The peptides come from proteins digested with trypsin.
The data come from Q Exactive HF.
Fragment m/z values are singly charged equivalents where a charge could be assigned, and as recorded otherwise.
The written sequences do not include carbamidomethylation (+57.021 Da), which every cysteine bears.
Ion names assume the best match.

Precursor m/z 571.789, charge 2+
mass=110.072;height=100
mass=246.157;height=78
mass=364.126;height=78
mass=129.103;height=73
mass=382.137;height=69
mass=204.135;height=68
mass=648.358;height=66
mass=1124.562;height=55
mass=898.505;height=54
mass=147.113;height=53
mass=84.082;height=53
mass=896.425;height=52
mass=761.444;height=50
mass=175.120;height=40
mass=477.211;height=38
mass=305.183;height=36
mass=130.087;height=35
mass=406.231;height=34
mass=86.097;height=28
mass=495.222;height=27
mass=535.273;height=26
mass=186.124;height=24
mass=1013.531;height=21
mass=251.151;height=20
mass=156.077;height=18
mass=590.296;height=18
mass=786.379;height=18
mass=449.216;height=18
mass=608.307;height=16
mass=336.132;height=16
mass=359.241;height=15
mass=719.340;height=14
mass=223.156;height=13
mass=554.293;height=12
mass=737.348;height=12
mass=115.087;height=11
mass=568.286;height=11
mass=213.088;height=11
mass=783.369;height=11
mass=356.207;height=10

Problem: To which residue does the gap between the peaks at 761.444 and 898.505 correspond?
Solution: Spacing 137.061 -> histidine (H), residue mass 137.059.

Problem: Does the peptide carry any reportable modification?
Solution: Negative.

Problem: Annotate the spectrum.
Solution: imm(K-NH3) at 84.08; imm(L/I) at 86.10; imm(H) at 110.07; y1-H2O at 129.10; y1-NH3 at 130.09; y1 at 147.11; y2-H2O at 186.12; y2 at 204.14; int(HL-CO) at 223.16; int(HL) at 251.15; y3 at 305.18; b3-H2O at 364.13; b3 at 382.14; y4 at 406.23; b4-H2O at 477.21; b4 at 495.22; y5 at 535.27; b5-H2O at 590.30; b5 at 608.31; y6 at 648.36; b6-H2O at 719.34; b6 at 737.35; y7 at 761.44; y8 at 898.51; y9 at 1013.53

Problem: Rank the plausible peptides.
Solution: EDHLLETTGK
Conf.: 0.99

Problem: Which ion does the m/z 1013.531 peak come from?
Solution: The annotation at m/z 1013.531 is y9, which stands for the last 9 residues (DHLLETTGK), charge 1+.

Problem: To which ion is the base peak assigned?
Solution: Peak at m/z 110.072, assigned imm(H): the immonium ion of histidine.

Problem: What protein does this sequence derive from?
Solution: Ketol-acid reductoisomerase (NADP(+)) (ilvC, A0ABY3YYL1), residues 310 to 319.

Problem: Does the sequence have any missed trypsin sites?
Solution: None were missed.